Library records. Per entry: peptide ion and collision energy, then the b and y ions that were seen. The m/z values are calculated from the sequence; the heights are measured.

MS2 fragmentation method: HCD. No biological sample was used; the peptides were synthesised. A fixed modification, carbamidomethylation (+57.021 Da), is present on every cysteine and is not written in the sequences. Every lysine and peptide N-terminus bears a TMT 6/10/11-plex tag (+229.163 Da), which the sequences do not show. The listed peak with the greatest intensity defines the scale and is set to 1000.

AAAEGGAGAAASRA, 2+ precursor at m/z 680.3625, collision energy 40
246.16[70] [y2]
301.21[1000] [b1]
333.19[110] [y3]
372.24[750] [b2]
404.23[110] [y4]
443.28[380] [b3]
475.26[90] [y5]
546.30[50] [y6]
572.32[410] [b4]
603.32[100] [y7]
629.35[120] [b5]
635.84[180] [b13^2]
674.36[50] [y8]
686.37[390] [b6]
731.38[90] [y9]
757.40[160] [b7]
788.40[600] [y10]
814.43[440] [b8]
885.46[330] [b9]
917.44[270] [y11]
956.50[200] [b10]
988.48[370] [y12]
1027.54[70] [b11]
1059.52[380] [y13]
1114.57[60] [b12]

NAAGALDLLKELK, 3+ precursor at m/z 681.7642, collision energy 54
344.21[1000] [b1]
376.28[280] [y1]
415.25[600] [b2]
486.29[430] [b3]
489.36[160] [y2]
543.31[660] [b4]
614.35[390] [b5]
618.40[100] [y3]
727.43[110] [b6]
842.46[520] [b7]
955.54[60] [b8]

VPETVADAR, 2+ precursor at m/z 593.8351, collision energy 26
246.16[1000] [y2]
329.24[500] [b1]
858.43[625] [y8]
941.51[875] [b7]

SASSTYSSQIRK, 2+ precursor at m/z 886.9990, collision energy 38
317.20[910] [b1]
376.28[1000] [y1]
388.24[610] [b2]
475.27[440] [b3]
532.38[220] [y2]
562.30[370] [b4]
663.35[420] [b5]
699.36[380] [b11^2]
826.41[300] [b6]
860.55[260] [y5]
913.45[190] [b7]
947.58[300] [y6]
1000.48[220] [b8]
1110.65[240] [y7]
1128.54[160] [b9]
1211.69[180] [y8]
1298.73[190] [y9]
1385.76[380] [y10]
1456.80[240] [y11]